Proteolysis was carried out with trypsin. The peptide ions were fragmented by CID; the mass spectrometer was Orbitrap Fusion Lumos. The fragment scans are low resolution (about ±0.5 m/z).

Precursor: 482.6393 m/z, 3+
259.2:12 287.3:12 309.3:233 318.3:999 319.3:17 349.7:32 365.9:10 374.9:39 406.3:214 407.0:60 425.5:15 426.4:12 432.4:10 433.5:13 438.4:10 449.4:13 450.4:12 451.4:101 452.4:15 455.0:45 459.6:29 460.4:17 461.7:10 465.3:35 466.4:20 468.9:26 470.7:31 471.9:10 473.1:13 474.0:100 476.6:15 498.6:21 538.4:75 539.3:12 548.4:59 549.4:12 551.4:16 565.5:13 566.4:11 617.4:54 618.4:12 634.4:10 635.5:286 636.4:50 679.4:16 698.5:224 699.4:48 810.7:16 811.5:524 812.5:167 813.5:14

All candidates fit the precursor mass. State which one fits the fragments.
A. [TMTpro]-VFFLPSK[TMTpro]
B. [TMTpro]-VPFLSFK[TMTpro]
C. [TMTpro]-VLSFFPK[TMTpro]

Which one? A, [TMTpro]-VFFLPSK[TMTpro]. Matched fragment ions of the b and y series: 8 for A, 2 for B and 3 for C.

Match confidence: 0.99
Ions assigned:
mz,ion
318.3,y3^2+
374.9,y4^2+
406.3,b4^2+
451.4,y1
452.4,y1 13C
455.0,b5^2+
538.4,y2
539.3,y2 13C
617.4,y3-18
618.4,y3-18 13C
635.5,y3
636.4,y3 13C
698.5,b3
699.4,b3 13C
811.5,b4
812.5,b4 13C